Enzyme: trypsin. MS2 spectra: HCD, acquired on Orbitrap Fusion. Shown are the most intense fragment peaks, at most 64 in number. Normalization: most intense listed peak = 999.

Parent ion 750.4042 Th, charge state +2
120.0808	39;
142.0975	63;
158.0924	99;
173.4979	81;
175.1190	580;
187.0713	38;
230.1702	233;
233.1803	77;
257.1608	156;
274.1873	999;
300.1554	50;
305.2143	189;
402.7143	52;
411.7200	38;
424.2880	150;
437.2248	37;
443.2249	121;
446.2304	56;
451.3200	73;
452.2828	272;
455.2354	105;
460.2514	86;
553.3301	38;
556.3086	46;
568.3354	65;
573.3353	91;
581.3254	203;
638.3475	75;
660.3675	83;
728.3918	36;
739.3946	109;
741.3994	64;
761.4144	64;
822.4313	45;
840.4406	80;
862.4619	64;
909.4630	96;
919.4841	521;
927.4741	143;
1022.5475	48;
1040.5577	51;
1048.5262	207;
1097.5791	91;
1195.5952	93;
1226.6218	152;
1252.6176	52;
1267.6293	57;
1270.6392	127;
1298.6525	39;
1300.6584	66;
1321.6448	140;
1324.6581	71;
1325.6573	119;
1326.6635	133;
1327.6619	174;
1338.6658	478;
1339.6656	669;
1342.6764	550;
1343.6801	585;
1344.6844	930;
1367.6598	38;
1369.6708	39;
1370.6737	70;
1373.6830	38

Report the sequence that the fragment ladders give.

Precursor at m/z 750.4042 and 2+, hence neutral mass 1498.794 Da.

y series | from C-terminus | start H2O + H+ (19.018):
y1 175.1190: +156.1012 = R
y2 274.1873: +99.0683 = V
y ion 460.2514: +186.0641 = a gap, perhaps W, or A + D, or E + G
y ion 573.3353: +113.0839 = L/I
y ion 660.3675: +87.0322 = S
y ion 761.4144: +101.0469 = T
y ion 862.4619: +101.0475 = T
y ion 919.4841: +57.0222 = G
y ion 1048.5262: +129.0421 = E
The gap from the last y ion to the whole peptide (MH+) is 451.27, which corresponds to F with the terminal +304.21

b series, read from the N-terminus, beginning at a proton (1.007):
b1 452.2828: +451.2755 = F with the terminal +304.21
b2 581.3254: +129.0426 = E
b3 638.3475: +57.0221 = G
b4 739.3946: +101.0471 = T
b5 840.4406: +101.0460 = T
b6 927.4741: +87.0335 = S
b7 1040.5577: +113.0836 = L/I
b8 1097.5791: +57.0214 = G
b9 1226.6218: +129.0427 = E
Delta (MH+ - H2O - last b): 255.17 = a gap, perhaps R + V

Assigned peptide (+304.21)-FEGTTSLGEVR, theoretical mass 1498.795 Da. Telling L from I takes more than these masses.

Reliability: 0.99
Labelled peaks:
* 120.08 = Imm-F
* 158.09 = y1-NH3
* 175.12 = y1
* 187.07 = int. EG
* 257.16 = y2-NH3
* 274.19 = y2
* 300.16 = int. LGE
* 305.21 = tag ion
* 424.29 = a1
* 443.22 = y4-NH3
* 452.28 = b1
* 460.25 = y4
* 553.33 = a2
* 556.31 = y5-NH3
* 573.34 = y5
* 581.33 = b2
* 638.35 = b3
* 660.37 = y6
* 739.39 = b4
* 741.40 = p-H2O^2
* 761.41 = y7
* 822.43 = b5-H2O
* 840.44 = b5
* 862.46 = y8
* 909.46 = b6-H2O
* 919.48 = y9
* 927.47 = b6
* 1022.55 = b7-H2O
* 1040.56 = b7
* 1048.53 = y10
* 1097.58 = b8
* 1226.62 = b9